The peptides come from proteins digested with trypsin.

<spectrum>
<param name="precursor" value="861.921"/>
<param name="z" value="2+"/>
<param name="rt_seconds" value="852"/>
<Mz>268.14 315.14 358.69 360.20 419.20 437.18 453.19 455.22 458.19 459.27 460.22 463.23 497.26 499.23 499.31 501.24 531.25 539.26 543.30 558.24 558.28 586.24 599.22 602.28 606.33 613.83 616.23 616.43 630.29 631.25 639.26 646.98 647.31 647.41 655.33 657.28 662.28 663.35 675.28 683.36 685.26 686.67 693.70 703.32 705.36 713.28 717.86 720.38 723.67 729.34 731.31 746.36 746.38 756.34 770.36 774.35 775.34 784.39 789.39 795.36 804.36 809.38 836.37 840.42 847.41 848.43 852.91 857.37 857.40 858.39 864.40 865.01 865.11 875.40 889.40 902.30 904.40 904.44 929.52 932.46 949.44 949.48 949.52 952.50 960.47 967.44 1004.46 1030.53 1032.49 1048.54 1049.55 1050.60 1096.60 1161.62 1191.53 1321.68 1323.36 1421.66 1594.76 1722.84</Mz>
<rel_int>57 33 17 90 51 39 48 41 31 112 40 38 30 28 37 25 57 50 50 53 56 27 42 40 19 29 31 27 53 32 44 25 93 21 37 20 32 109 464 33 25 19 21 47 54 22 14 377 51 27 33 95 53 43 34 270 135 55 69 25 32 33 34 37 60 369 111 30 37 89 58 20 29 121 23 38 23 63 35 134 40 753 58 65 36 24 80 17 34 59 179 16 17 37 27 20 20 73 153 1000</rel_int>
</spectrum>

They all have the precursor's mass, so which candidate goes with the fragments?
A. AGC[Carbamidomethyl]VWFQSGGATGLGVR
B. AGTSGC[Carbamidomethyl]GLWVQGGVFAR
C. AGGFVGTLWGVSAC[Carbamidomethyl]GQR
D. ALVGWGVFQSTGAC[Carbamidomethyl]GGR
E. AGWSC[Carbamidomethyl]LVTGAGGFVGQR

Answer: E
b and y ions matched in the spectrum: 1 for A, 2 for B, 2 for C, 0 for D and 15 for E.

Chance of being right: 0.99
Annotated peaks:
315.14 → b3
360.20 → y3
459.27 → y4
460.22 → int SC[Carbamidomethyl]LV
606.33 → y5
657.28 → b6-H2O
663.35 → y6
675.28 → b6
720.38 → y7
746.36 → a7
756.34 → b7-H2O
774.35 → b7
848.43 → y9
852.91 → precursor-H2O 2+
857.40 → b8-H2O
875.40 → b8
932.46 → y10-NH3
949.48 → y10
1030.53 → y11-H2O
1048.54 → y11
1161.62 → y12
1321.68 → y13
1594.76 → y15